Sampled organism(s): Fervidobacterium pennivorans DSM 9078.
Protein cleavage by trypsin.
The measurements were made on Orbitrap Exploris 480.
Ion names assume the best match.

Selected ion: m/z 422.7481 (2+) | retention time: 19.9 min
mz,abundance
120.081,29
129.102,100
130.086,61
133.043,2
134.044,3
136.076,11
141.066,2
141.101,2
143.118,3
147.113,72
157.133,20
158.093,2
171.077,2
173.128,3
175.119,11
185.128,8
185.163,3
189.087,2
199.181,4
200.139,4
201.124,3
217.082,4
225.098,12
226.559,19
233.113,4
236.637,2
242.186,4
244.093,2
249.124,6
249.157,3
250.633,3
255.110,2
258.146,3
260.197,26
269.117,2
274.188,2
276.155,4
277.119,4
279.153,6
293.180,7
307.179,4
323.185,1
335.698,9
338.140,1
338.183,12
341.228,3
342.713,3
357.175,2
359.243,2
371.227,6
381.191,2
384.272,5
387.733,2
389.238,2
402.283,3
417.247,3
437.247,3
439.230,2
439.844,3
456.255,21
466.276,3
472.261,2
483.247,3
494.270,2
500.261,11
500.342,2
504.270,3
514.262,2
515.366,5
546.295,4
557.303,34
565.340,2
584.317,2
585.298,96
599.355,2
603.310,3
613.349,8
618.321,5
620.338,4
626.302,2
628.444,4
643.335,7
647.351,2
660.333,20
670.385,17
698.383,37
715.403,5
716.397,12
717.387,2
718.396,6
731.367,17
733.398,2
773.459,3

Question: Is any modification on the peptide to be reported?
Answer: The answer is no.

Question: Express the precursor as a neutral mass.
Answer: 843.482 Da, obtained as 2 × (m/z − 1.00728).

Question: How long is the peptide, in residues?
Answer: Residues: 7.

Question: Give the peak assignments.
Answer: {"y1 +K": 147.113, "y2 +L": 260.197, "y3 +E": 389.238, "y4 +D": 504.270, "y6 +LR": 773.459, "b2 +AL": 185.128, "b3 +R": 341.228, "b4 +D": 456.255, "b5 +E": 585.298, "b6 +L": 698.383, "y1-H2O": 129.102, "y1-NH3": 130.086, "y2-H2O": 242.186, "y3-H2O": 371.227, "y5-NH3": 643.335, "b4-NH3": 439.230, "a2": 157.133, "a5": 557.303, "a6": 670.385, "internal LRDE": 514.262}

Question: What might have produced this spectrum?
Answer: ALRDELK
Match confidence: confident, 99%
Competing matches: -

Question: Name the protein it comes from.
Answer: Pyridoxal phosphate homeostasis protein (Ferpe_0394, H9UAJ1), residues 184 to 190.

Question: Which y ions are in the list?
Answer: y1, y2, y3, y4 and y6.